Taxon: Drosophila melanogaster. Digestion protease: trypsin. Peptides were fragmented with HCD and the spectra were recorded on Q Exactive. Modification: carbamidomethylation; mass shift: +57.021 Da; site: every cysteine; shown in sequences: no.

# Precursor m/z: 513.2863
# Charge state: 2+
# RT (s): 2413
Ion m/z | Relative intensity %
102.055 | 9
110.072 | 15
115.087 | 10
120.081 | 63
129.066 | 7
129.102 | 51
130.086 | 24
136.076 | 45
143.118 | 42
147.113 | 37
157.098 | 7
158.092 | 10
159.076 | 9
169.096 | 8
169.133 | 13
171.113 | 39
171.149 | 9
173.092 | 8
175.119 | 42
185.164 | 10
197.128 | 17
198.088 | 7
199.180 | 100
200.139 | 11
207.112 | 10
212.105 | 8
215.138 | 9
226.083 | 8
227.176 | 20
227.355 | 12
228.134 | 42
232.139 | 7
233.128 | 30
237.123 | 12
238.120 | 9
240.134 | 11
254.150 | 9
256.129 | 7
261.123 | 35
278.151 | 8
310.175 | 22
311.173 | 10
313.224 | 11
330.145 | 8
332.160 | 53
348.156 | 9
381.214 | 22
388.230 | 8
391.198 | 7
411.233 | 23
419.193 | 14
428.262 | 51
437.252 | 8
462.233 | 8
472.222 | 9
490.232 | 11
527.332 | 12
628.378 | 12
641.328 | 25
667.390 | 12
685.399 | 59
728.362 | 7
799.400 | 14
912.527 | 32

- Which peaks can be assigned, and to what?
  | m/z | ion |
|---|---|
| 129.10 | y1-H2O |
| 130.09 | y1-NH3 |
| 136.08 | imm(Y) |
| 147.11 | y1 |
| 199.18 | a2 |
| 227.18 | b2 |
| 238.12 | internal-ASP-H2O |
| 256.13 | internal-ASP |
| 310.18 | y2 |
| 330.15 | internal-SPY-H2O |
| 332.16 | internal-PYA |
| 348.16 | internal-SPY |
| 381.21 | y3 |
| 391.20 | y7-H2O 2+ |
| 419.19 | internal-ASPY |
| 641.33 | y5 |
| 728.36 | y6 |
| 799.40 | y7 |

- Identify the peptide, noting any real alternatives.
  LIASPYAYK [high, 99%]